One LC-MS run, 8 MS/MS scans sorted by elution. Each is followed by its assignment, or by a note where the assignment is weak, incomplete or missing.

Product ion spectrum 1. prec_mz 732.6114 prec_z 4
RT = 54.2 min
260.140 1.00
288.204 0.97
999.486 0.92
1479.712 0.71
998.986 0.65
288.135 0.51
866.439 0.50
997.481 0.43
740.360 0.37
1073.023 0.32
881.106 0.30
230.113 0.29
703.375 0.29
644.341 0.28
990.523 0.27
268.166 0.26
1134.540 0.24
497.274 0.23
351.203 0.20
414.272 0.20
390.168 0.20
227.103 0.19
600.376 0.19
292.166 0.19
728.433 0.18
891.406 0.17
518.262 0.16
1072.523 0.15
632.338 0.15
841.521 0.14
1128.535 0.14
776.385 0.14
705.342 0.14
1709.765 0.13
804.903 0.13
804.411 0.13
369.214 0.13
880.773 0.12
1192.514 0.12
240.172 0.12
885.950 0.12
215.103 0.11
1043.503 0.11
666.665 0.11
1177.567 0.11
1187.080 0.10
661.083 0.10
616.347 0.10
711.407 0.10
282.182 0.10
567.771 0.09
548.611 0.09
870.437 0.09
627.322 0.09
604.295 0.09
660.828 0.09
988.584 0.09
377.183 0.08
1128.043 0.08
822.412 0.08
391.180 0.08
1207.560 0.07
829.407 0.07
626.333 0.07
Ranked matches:
#1 TWPGITQFPEYKPTFHMYATQDLR, probability 99%
Modifications: none
Formula: C137H195N33O37S
From protein: Negative regulator of the PHO system (FUG_LOCUS541842, A0A2H3HR99)
Assigned peaks:
PE internal	227.103
TQ internal	230.113
a2+	260.140
PGI internal	268.166
b2+	288.135
y2+	288.204
YK internal	292.166
PGIT internal	369.214
TQF internal	377.183
PEY internal	390.168
PGITQ internal	497.274
PEYK internal	518.262
y9++	567.771
y5+	632.338
PGITQF internal	644.341
y22++++	660.828
y22++++ M+1	661.083
y6+	703.375
y12++	740.360
y13++	804.411
y20+++	829.407
y7+	866.439
y22+++	880.773
y22+++ M+1	881.106
y8+	997.481
y16++	998.986
y16++ M+1	999.486
y17++	1072.523
y17++ M+1	1073.023
y18-NH3++	1128.043
y9+	1134.540
y19++	1187.080
y12+	1479.712
Likely co-fragmented peptide: DVSEQQIKDYFIQSVGPIK/3 at m/z 732.05, with b2+ 215.103, y4+ 414.272, y6+ 600.376, y7+ 728.433, y8+ 841.521, y9+ 988.584, b9+ 1043.503

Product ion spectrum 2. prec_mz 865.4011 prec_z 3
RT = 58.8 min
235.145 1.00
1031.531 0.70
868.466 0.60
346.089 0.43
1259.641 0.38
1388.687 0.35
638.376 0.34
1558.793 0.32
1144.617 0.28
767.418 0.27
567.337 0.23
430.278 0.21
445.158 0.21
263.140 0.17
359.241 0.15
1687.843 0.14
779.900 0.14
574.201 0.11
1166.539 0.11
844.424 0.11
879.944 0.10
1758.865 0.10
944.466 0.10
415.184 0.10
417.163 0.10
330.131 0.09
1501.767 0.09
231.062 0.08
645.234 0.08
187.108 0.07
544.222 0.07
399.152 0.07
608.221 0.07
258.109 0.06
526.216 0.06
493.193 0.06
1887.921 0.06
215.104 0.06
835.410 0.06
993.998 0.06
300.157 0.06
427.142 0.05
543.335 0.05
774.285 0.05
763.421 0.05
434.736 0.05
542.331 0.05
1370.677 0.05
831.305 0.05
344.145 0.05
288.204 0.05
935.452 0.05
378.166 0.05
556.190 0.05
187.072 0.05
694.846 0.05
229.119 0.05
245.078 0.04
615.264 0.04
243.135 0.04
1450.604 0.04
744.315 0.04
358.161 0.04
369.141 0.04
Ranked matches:
#1 YVDDDVEAEGLEDLYTEAHAAIR, probability 99%
Modifications: none
Formula: C112H168N28O43
From protein: Large ribosomal subunit protein uL18 C-terminal eukaryotes domain-containing protein (FUG_LOCUS178998, A0A2H3GVD0)
Assigned peaks:
EG internal	187.072
VD-CO internal	187.108
VD internal	215.104
VE internal	229.119
DD internal	231.062
a2+	235.145
LE internal	243.135
ED internal	245.078
AEG internal	258.109
b2+	263.140
y2+	288.204
VEA internal	300.157
VDD internal	330.131
DVE internal	344.145
DDD internal	346.089
LED internal	358.161
y3+	359.241
b3+	378.166
DVEA internal	415.184
y4+	430.278
y8++	434.736
VDDD internal	445.158
b4+	493.193
y5+	567.337
b5+	608.221
y6+	638.376
y12++	694.846
y7+	767.418
y14++	779.900
y15-H2O++	835.410
y15++	844.424
y8+	868.466
y16++	879.944
y17-H2O++	935.452
y17++	944.466
y18++	993.998
y9+	1031.531
y10+	1144.617
y21++	1166.539
y11+	1259.641
y12-H2O+	1370.677
y12+	1388.687
b13+	1450.604
y13+	1501.767
y14+	1558.793
y15+	1687.843
y16+	1758.865
y17+	1887.921

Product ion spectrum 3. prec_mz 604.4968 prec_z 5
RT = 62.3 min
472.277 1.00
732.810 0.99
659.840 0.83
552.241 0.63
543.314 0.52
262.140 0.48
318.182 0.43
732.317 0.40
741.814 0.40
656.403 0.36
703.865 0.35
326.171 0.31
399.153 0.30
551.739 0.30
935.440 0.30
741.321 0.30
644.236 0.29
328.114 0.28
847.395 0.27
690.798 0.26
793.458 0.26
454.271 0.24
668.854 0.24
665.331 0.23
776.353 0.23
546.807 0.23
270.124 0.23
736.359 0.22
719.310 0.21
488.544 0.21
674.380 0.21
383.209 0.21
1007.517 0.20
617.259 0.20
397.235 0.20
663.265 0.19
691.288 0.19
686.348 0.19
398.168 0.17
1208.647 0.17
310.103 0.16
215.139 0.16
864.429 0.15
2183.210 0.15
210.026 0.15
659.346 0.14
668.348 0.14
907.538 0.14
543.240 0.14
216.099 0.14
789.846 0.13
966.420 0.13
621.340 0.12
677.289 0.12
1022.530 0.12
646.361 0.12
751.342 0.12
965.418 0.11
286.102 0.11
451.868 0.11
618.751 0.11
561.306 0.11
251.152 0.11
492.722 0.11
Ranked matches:
#1 QSEAMDIAHHMFTLAQDGELHLAPLDK, probability 90%
Modifications: none
Formula: C131H204N36O42S2
Assigned peaks:
TL internal	215.139
b2+	216.099
LH internal	251.152
y2+	262.140
PLD internal	326.171
b3-NH3+	328.114
y7++	397.235
b4-H2O+	398.168
b4-NH3+	399.153
y4-H2O+	454.271
y4+	472.277
y5+	543.314
y10++	546.807
b10-H2O++	551.739
b10-NH3++	552.241
b11-H2O++	617.259
b6-H2O+	644.236
y6+	656.403
y12-H2O++	659.346
y12-NH3++	659.840
y12++	668.348
b12-H2O++	690.798
b12-NH3++	691.288
y13++	703.865
b13-H2O++	741.321
b13-NH3++	741.814
y7+	793.458
b9-H2O+	965.418
b9-H2O+ M+1	966.420

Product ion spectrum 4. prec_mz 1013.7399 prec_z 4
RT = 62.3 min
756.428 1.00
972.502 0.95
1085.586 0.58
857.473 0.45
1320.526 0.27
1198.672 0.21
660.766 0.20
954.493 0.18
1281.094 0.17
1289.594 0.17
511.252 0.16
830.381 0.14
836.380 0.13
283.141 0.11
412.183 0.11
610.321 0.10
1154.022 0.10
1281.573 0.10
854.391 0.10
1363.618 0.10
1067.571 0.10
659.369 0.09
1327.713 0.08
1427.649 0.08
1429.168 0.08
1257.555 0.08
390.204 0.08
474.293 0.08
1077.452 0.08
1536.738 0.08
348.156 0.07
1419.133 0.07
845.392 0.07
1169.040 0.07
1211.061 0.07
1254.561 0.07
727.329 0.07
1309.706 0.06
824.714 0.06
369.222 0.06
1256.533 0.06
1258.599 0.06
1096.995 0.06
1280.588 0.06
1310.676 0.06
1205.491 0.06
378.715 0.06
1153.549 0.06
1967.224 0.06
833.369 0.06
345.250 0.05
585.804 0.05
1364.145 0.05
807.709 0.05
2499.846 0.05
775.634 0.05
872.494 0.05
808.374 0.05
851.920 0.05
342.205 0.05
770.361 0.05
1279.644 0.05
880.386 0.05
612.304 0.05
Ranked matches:
#1 IEEDM[+15.9949]KADEQDPASIKDFLNNSAFELIDTPGQEVVK, probability 90%
Modifications: oxidation on M5
Formula: C175H275N43O65S
From protein: Mitochondrial acidic protein MAM33 (FUG_LOCUS244940, A0A2H3FM51)
Assigned peaks:
PGQ internal	283.141
LID internal	342.205
y3+	345.250
AFE internal	348.156
y7++	378.715
FEL internal	390.204
QDPA internal	412.183
y4+	474.293
PGQEV internal	511.252
PGQEVV internal	610.321
y6+	659.369
b11++	660.766
y7+	756.428
b7+	833.369
b22+++	836.380
y8+	857.473
y9-H2O+	954.493
y9+	972.502
y10-H2O+	1067.571
b9+	1077.452
y10+	1085.586
y11+	1198.672
b10+	1205.491
b11-CH4SO+	1256.533
b23-H2O++	1280.588
b23-H2O++ M+1	1281.094
b23++	1289.594
y12-H2O+	1309.706
y12-NH3+	1310.676
b11+	1320.526
y12+	1327.713
b25-NH3++	1419.133
b25++	1427.649

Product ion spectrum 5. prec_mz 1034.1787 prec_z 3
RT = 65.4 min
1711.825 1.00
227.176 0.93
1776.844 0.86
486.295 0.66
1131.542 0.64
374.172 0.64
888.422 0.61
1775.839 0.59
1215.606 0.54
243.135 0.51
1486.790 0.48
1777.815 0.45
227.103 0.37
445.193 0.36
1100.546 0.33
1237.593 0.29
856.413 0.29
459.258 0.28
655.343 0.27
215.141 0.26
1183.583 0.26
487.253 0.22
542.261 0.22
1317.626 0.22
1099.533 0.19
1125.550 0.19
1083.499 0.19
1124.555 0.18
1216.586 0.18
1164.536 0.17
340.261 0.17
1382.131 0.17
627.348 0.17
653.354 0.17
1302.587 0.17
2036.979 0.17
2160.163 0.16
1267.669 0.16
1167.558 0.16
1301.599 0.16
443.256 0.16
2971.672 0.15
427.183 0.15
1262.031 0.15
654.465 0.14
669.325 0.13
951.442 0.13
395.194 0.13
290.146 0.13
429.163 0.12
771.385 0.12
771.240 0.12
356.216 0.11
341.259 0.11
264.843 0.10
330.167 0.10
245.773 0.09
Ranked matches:
#1 LILESDPAPEFIPMFVHGTQQIM[+15.9949]AEDR, probability 90%
Modifications: oxidation on M23
Formula: C138H214N34O43S2
From protein: Tafazzin family protein (FUG_LOCUS541843, A0A2H3HE20)
Assigned peaks:
b2+	227.176
y2+	290.146
LES internal	330.167
b3+	340.261
PEF internal	374.172
PAPE internal	395.194
ESDP internal	429.163
ILES internal	443.256
LESD internal	445.193
PAPEF internal	542.261
b6-H2O+	653.354
PMFVHG internal	669.325
y15-CH4SO++	856.413
y15++	888.422
y19++	1131.542
y10+	1164.536
b21-NH3++	1167.558
y21-CH4SO++	1183.583
y21++	1215.606
y11-CH4SO+	1237.593
y11+	1301.599
y15-CH4SO+	1711.825
y15+	1775.839
y15+ M+1	1776.844

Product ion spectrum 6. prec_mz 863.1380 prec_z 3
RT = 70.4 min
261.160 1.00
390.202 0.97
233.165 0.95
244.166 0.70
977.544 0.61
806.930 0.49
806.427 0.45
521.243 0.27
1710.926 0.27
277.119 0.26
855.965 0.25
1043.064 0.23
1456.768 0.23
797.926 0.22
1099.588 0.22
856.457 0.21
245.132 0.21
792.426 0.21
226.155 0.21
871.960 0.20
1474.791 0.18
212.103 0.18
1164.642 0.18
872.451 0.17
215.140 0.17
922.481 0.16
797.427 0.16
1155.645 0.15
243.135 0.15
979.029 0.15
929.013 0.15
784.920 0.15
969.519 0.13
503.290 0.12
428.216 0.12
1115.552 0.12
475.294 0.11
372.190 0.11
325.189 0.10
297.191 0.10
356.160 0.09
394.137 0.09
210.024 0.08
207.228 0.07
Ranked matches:
#1 LFEIMPNIMGALRPIYFTHVPK, probability 90%
Modifications: none
Formula: C123H191N29O28S2
From protein: Uncharacterized protein (FUG_LOCUS541854, A0A2H3H9H9)
Assigned peaks:
PN internal	212.103
EI-CO internal	215.140
y2-H2O+	226.155
a2+	233.165
EI internal	243.135
y2+	244.166
IM internal	245.132
b2+	261.160
FE internal	277.119
PNI internal	325.189
b3-H2O+	372.190
b3+	390.202
a4+	475.294
b4+	503.290
FEIM internal	521.243
b14++	792.426
y14-NH3++	806.930
y16++	929.013
y17++	977.544
y18++	1043.064

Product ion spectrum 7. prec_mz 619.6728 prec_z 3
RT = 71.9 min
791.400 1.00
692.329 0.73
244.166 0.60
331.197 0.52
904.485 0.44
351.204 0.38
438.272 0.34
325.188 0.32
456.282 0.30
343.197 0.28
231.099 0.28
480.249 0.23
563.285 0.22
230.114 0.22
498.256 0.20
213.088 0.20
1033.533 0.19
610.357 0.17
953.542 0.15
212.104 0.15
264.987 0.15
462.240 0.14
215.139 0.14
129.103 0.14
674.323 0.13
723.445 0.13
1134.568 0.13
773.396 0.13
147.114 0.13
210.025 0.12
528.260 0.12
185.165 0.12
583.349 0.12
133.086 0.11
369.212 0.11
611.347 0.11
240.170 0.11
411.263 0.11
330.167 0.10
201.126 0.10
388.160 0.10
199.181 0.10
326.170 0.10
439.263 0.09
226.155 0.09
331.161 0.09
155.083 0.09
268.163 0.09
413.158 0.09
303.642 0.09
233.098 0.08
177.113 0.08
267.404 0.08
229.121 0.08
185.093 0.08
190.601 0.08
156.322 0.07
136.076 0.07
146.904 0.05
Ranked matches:
#1 QTLIPGLTEIVETMSPK, probability 99%
Modifications: none
Formula: C82H141N19O27S
From protein: Homoserine kinase (FUG_LOCUS35087, A0A2H3FFC8)
Assigned peaks:
y1-H2O+	129.103
y1+	147.114
PG internal	155.083
SP internal	185.093
VE-CO internal	201.126
b2-H2O+	212.104
b2-NH3+	213.088
TL internal	215.139
y2-H2O+	226.155
VE internal	229.121
b2+	230.114
TE internal	231.099
TM internal	233.098
y2+	244.166
b3-H2O+	325.188
b3-NH3+	326.170
VET internal	330.167
y3+	331.197
b3+	343.197
PGLT internal	369.212
b4-H2O+	438.272
b4-NH3+	439.263
b4+	456.282
y4+	462.240
PGLTE internal	498.256
y5+	563.285
b6+	610.357
y6-H2O+	674.323
y6+	692.329
b7+	723.445
y7-H2O+	773.396
y7+	791.400
y8+	904.485
b9+	953.542
y9+	1033.533
y10+	1134.568

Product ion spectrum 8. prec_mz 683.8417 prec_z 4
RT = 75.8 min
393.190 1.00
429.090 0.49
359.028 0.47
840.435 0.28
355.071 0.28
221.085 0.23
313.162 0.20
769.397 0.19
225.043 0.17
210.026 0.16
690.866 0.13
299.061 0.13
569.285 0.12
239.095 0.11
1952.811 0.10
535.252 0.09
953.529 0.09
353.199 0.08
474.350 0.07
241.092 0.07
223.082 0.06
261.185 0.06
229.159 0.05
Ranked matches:
#1 TIAM[+15.9949]VC[+57.0215]AAYAANVLENALASLGHEAR, probability 60%
Assigned peaks:
y5+	569.285
y13++	690.866
y7+	769.397
y8+	840.435
y9+	953.529

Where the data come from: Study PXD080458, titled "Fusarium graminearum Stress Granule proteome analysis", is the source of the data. The sample analysed here came from Fusarium graminearum. Sample details: extract: stress granule-enriched fraction. Digest: trypsin. Measured on Q Exactive.